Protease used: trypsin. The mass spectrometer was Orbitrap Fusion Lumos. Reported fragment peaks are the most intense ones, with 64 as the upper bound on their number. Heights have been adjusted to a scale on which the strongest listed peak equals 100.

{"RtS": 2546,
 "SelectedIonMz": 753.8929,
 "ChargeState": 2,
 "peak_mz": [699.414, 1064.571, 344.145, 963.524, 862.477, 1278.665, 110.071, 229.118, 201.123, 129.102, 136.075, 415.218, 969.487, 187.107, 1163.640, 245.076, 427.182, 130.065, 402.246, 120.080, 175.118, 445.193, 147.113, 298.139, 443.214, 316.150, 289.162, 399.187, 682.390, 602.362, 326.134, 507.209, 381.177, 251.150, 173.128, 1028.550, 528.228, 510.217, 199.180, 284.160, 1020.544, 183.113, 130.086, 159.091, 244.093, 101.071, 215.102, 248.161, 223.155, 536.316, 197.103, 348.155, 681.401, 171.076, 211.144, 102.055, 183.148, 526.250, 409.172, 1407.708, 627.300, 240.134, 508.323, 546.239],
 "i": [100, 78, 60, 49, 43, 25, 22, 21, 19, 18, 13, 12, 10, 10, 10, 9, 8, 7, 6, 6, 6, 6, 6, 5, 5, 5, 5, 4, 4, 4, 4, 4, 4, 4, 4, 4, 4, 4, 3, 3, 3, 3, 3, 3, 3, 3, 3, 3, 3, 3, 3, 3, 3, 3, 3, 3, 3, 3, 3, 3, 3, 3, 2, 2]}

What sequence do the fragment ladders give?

The neutral mass calculated from the precursor m/z 753.8929 and charge 2+ is 1505.771 Da.

In the y series, reading runs from the C-terminus and begins at water plus a proton (19.018):
y1 175.118: +156.100 = R
y 289.162: +114.044 = a gap consistent with N, or G + G
y 402.246: +113.084 = L/I
y 602.362: +200.116 = a gap that could be L/I + S, or T + V
y 699.414: +97.052 = P
y 862.477: +163.063 = Y
y 963.524: +101.047 = T
y 1064.571: +101.047 = T
y 1163.640: +99.069 = V
y 1278.665: +115.025 = D
y 1407.708: +129.043 = E
Mass difference, last y ion to MH+: 99.07 = V

The b series is read from the N-terminus and starts from a proton (1.007):
b2 229.118: +228.111 = a gap that could be D + L/I, or E + V, or M + P
b3 344.145: +115.027 = D
b4 443.214: +99.069 = V

Sequence with mass gaps: VEDVTTYP<200.116>L<114.044>R. L stands for leucine or isoleucine, which have the same mass.

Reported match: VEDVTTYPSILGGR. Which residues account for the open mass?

SI weighs 200.116, for the gap of 200.116.
GG weighs 114.043, for the gap of 114.044.
Total: 1505.773 Da calculated, 1505.771 Da from the precursor.

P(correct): 99%
Explained peaks: 699.414 is y7; 1064.571 is y10; 344.145 is b3; 963.524 is y9; 862.477 is y8; 1278.665 is y12; 229.118 is b2; 201.123 is a2; 136.075 is imm(Y); 415.218 is a4; 187.107 is internal DV-CO; 1163.640 is y11; 245.076 is internal ED; 402.246 is y4; 175.118 is y1; 445.193 is internal EDVT; 443.214 is b4; 316.150 is a3; 289.162 is y3; 682.390 is y7-NH3; 602.362 is y6; 326.134 is b3-H2O; 215.102 is internal DV; 348.155 is internal YPS; 681.401 is y7-H2O; 102.055 is imm(E); 526.250 is b5-H2O; 1407.708 is y13; 627.300 is b6-H2O